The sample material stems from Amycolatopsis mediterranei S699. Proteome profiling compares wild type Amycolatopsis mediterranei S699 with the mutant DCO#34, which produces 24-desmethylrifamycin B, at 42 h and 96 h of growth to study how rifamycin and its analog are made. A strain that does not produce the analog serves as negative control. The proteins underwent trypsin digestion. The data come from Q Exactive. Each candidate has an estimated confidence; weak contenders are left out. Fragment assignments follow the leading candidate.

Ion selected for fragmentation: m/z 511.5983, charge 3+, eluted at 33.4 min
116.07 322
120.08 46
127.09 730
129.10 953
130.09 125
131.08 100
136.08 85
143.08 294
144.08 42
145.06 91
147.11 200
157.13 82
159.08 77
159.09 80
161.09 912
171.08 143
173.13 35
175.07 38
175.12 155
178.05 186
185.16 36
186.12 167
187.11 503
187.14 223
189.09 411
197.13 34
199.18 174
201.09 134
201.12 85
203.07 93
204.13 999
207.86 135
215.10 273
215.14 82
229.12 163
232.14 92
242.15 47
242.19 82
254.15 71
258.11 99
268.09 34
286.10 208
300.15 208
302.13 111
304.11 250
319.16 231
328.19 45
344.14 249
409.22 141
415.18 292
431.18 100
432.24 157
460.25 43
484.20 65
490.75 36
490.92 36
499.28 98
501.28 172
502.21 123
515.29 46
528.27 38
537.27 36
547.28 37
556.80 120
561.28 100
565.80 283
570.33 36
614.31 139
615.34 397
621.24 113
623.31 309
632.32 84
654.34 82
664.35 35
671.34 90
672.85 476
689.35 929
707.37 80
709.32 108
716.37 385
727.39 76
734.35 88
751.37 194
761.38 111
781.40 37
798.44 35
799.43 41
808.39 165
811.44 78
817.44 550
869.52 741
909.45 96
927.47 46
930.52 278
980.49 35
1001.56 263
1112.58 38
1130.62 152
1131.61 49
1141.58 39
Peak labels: 147.11: y1 +K | 204.13: y2 +G | 319.16: y3 +D | 432.24: y4 +L | 561.28: y5 +E | 632.32: y6 +A | 689.35: y7 +G | 817.44: y8 +K | 409.22: y8++ | 930.52: y9 +L | 1001.56: y10 +A | 501.28: y10++ | 565.80: y11++ +E | 615.34: y12++ +V | 672.85: y13++ +D | 716.37: y14++ +S | 189.09: b2 +TS | 304.11: b3 +D | 129.10: y1-H2O | 130.09: y1-NH3 | 186.12: y2-H2O | 187.11: y2-NH3 | 302.13: y3-NH3 | 614.31: y6-H2O | 671.34: y7-H2O | 799.43: y8-H2O | 1112.58: y11-H2O | 556.80: y11-H2O++ | 707.37: y14-H2O++ | 171.08: b2-H2O | 286.10: b3-H2O | 161.09: a2 | 175.07: SD-CO internal | 201.09: EA internal | 201.12: VE-CO internal | 203.07: SD internal | 215.10: DV internal | 229.12: VE internal | 242.19: LK internal | 258.11: GAE internal | 300.15: VEA internal | 344.14: DVE internal | 415.18: DVEA internal | 431.18: SDVE internal
Matches:
- TSDVEALKGAELDGK (99%)
Mods: none; Formula: C64H109N17O26; Calculated monoisotopic mass: 1531.7730 Da; Error: +0.1 ppm; Explained intensity: 64%; Backbone bonds with an ion: 14 of 14; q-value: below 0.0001; Precursor neutral mass: 1531.773 Da; Residues the ladder does not order: none